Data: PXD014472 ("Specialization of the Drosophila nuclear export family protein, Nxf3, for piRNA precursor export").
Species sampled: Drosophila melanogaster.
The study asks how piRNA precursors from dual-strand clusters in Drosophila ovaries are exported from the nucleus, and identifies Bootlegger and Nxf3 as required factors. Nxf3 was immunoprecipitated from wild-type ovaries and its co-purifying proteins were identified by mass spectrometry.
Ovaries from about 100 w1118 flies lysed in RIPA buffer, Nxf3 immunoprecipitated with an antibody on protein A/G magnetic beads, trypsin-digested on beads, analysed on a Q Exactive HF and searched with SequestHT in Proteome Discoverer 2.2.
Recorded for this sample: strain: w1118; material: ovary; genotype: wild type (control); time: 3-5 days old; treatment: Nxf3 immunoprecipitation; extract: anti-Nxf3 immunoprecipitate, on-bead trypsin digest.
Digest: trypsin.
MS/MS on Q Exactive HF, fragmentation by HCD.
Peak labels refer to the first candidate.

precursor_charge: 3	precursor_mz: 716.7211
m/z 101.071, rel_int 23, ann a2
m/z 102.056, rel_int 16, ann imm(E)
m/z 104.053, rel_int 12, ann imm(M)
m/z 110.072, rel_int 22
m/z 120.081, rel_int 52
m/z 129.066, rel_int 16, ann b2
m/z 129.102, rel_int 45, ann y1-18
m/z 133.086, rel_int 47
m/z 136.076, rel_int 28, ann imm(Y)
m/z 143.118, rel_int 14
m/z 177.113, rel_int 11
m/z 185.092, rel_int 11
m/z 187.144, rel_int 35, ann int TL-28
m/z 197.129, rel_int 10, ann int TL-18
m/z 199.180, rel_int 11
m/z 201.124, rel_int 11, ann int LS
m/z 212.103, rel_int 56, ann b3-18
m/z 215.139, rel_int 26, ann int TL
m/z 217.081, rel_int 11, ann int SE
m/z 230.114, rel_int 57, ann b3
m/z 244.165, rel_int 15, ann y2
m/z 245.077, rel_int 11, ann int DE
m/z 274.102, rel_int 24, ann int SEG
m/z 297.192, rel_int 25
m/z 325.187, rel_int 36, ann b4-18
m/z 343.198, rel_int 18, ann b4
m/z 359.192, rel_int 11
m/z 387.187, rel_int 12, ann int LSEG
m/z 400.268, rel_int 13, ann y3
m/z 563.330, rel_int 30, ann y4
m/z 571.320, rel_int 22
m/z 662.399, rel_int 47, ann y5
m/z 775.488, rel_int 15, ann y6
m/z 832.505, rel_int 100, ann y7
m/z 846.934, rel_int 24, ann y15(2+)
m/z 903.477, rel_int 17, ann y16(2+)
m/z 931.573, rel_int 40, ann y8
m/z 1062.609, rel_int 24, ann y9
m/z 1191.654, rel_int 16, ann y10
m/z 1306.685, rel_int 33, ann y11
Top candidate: GATLLSEGIDEMVGIVYRPK
Chance of being right: 0.99
Chemical formula: C95H158N24O30S | Explained intensity: 78% | Cleavages seen: 14 of 19 | Protein match: U5 small nuclear ribonucleoprotein 200 kDa helicase (Brr2, Q9VUV9) | Neutral mass: 2147.141 Da | Order taken from the database: G1-A2, S6-I9, P19-K20